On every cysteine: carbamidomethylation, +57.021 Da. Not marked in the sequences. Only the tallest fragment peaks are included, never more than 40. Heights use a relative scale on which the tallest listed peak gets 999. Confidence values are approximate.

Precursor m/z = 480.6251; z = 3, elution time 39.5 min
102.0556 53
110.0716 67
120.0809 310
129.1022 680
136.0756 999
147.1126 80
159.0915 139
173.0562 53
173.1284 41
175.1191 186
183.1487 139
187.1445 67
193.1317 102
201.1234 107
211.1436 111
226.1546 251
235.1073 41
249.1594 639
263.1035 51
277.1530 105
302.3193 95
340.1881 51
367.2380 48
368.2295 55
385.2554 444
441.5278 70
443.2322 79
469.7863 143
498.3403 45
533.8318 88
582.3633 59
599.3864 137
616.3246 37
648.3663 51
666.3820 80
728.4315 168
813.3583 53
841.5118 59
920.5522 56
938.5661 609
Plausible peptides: {"YLPKPLETIPIR": 0.99}
Modified residues: none
Formula: C69H114N16O17
Monoisotopic mass: 1438.8548 Da
Intensity explained: 69%
Organism: Giardia duodenalis
Measured neutral mass: 1438.853 Da
Identified fragments:
- y1, 175.1191
- y3, 385.2554
- y3(2+), 193.1317
- y4, 498.3403
- y5, 599.3864
- y6, 728.4315
- y7, 841.5118
- y8, 938.5661
- y8(2+), 469.7863
- y9(2+), 533.8318
- y10(2+), 582.3633
- b2, 277.1530
- y3-NH3, 368.2295
- y8-H2O, 920.5522
- a2, 249.1594
- internal LP-CO, 183.1487
- internal LP, 211.1436
- internal PK, 226.1546
- internal PLE, 340.1881
- internal PKPLET, 666.3820
- imm E, 102.0556
- imm Y, 136.0756

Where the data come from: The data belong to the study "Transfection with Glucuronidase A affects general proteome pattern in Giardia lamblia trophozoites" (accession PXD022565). Origin (species): Giardia duodenalis assemblage B. Experimental condition: strain: WBC6; material: trophozoites; genotype: wild type (untransfected); medium: modified TYI-S-33. For digestion, trypsin was used. MS/MS on Q Exactive HF, fragmentation by HCD.